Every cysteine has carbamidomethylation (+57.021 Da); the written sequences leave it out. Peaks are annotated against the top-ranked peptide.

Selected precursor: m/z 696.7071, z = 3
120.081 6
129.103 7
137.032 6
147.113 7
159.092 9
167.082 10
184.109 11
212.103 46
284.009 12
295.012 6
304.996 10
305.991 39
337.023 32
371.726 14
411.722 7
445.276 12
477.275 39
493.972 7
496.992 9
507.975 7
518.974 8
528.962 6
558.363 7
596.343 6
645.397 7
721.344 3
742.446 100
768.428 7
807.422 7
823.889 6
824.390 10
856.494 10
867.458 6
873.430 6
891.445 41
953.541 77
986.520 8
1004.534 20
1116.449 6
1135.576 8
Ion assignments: 147.113 is y1; 445.276 is y4; 558.363 is y5; 645.397 is y6; 742.446 is y7; 371.726 is y7(2+); 856.494 is y8; 953.541 is y9; 477.275 is y9(2+); 891.445 is b7; 1004.534 is b8; 1135.576 is b9; 129.103 is y1-H2O; 873.430 is b7-H2O; 986.520 is b8-H2O; 184.109 is int(PN-CO); 212.103 is int(PN); 596.343 is int(PSLAQV)
Candidates: {"(+42.01)-KLESYLDLMPNPSLAQVK": "99%"}
Modified residues: acetylation on the N-terminus
Bonds covered: 9 of 17
Source protein: HAUS augmin-like complex subunit 1 (HAUS1, Q96CS2)
Neutral mass: 2087.099 Da

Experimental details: Sample from Homo sapiens. Protein digestion was performed with trypsin. How were the ions fragmented? By HCD.